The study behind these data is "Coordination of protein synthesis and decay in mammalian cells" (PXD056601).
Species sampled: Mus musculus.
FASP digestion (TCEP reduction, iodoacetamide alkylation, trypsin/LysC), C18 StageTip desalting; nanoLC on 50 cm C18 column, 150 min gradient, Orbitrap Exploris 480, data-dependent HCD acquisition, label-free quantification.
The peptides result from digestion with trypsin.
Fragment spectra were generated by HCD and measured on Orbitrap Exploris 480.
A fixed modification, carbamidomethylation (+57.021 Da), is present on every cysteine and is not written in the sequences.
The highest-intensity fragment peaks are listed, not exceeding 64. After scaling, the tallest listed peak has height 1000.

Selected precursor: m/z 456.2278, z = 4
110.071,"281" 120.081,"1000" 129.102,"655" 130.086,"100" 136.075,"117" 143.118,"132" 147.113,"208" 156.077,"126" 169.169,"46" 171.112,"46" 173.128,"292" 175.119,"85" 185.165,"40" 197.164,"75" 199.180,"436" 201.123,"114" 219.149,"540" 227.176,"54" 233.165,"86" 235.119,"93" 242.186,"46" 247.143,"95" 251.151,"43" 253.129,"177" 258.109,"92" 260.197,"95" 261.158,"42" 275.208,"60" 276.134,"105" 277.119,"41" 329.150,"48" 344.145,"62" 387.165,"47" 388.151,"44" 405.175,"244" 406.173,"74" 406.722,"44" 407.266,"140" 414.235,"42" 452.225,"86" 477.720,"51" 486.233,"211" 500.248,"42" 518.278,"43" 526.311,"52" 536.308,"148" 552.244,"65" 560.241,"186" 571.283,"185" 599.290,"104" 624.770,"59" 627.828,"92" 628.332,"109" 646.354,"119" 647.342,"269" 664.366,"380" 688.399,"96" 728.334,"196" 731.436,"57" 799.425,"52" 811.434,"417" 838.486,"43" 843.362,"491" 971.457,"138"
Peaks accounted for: y1 (147.113) | y2 (260.197) | y3 (407.266) | y9 2+ (518.278) | b4 (486.233) | y1-H2O (129.102) | y1-NH3 (130.086) | y2-H2O (242.186) | Imm-F (120.081)
Ranked matches:
* QTQQNSVDSEPSIFIK at M+1 35%
* ISLFLHNSEVYHEPH 30%